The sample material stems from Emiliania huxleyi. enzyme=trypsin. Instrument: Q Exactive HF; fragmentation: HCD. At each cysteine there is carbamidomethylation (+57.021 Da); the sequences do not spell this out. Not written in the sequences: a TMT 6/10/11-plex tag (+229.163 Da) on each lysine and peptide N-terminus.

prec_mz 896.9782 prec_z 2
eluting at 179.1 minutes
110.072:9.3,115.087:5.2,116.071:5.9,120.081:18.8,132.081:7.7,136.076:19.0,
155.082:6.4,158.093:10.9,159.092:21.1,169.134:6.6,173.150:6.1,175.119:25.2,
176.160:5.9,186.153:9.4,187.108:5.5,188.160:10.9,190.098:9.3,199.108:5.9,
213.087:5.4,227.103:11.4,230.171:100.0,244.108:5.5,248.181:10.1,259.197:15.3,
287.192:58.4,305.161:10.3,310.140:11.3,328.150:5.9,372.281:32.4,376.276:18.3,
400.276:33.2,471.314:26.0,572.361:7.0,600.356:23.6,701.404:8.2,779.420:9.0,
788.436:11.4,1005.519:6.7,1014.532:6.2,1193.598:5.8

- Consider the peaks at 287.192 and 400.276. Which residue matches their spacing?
  They sit 113.084 apart, and that matches leucine or isoleucine (L/I) (residue mass 113.084).

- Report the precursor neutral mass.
  (m/z − 1.00728) × 2 = 1791.942 Da.

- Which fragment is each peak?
    120.081 immonium F
  158.093 y1-NH3
  159.092 immonium W
  175.119 y1
  199.108 PE-CO internal
  227.103 PE internal
  230.171 tag ion
  244.108 GW internal
  259.197 a1
  287.192 b1
  305.161 y2-NH3
  310.140 PET-H2O internal
  328.150 PET internal
  372.281 a2
  400.276 b2
  471.314 b3
  572.361 a4
  600.356 b4
  701.404 b5
  779.420 y6
  788.436 b6
  1005.519 y8
  1014.532 b8
  1193.598 y10

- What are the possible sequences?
  #1 GIAETSPETIGWFR - almost certain, 99%

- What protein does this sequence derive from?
  Light harvesting protein (Lhcf21_1, R1CGG7), residues 43 to 56.

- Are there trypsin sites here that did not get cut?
  Zero.